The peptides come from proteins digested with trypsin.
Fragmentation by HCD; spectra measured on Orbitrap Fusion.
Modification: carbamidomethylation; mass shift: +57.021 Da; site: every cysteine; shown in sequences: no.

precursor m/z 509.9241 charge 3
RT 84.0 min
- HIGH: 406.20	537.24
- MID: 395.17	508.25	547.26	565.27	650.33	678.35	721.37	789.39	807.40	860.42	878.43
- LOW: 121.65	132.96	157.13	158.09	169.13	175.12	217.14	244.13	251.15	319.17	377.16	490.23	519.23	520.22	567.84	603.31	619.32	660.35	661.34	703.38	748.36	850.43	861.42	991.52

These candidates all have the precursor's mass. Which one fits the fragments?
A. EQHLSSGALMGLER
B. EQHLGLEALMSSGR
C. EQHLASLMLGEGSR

Choice B, EQHLGLEALMSSGR.

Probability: 99%
Peak labels: 158.09 y(1)-NH3; 175.12 y(1); 251.15 int(HL); 319.17 y(3); 377.16 b(3)-H2O; 395.17 b(3); 406.20 y(4); 508.25 b(4); 519.23 y(5)-H2O; 520.22 y(5)-NH3; 537.24 y(5); 547.26 b(5)-H2O; 565.27 b(5); 650.33 y(6); 678.35 b(6); 721.37 y(7); 789.39 b(7)-H2O; 807.40 b(7); 860.42 b(8)-H2O; 861.42 b(8)-NH3; 878.43 b(8); 991.52 b(9)